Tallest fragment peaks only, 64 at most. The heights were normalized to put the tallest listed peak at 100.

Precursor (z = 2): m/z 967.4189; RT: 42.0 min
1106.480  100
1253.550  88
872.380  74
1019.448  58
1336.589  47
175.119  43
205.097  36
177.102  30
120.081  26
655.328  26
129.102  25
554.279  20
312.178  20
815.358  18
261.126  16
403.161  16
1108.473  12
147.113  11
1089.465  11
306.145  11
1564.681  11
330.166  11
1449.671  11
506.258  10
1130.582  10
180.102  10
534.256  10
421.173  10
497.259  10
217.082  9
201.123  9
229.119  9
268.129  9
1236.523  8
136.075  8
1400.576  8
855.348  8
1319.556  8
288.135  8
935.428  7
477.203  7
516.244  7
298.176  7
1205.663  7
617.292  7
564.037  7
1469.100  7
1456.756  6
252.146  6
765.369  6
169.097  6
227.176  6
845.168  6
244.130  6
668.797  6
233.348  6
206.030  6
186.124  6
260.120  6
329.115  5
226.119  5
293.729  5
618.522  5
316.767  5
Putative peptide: GFTDLM[Oxidation]FSFGC[Carbamidomethyl]TGGQHR
Probability correct: 0.99
Mods: oxidation on M6 and carbamidomethylation on C11 | Error: -0.8 ppm | Intensity explained: 76%
Fragment ions: 175.119 y1 | 312.178 y2 | 497.259 y4 | 554.279 y5 | 655.328 y6 | 815.358 y7 | 872.380 y8 | 1019.448 y9 | 1106.480 y10 | 1253.550 y11 | 1400.576 y12 | 205.097 b2 | 306.145 b3 | 421.173 b4 | 534.256 b5 | 855.348 y8-NH3 | 1236.523 y11-NH3 | 1336.589 y12-CH4SO | 1449.671 y13-CH4SO | 288.135 b3-H2O | 403.161 b4-H2O | 516.244 b5-H2O | 617.292 b6-CH4SO | 177.102 a2 | 506.258 a5 | 201.123 int. DL-CO | 217.082 int. TD | 229.119 int. DL | 261.126 int. LM[Oxidation] | 330.166 int. TDL | 477.203 int. TDLM[Oxidation] | 120.081 imm F

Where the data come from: Species of origin: Prevotella intermedia ATCC 25611 = DSM 20706. Sample conditions: strain: ATCC 25611; medium: brain-heart infusion and tryptic soy broth with hemin, vitamin K and cysteine; time: 24 h growth. Protein cleavage by trypsin. Instrument used: Orbitrap Fusion Lumos.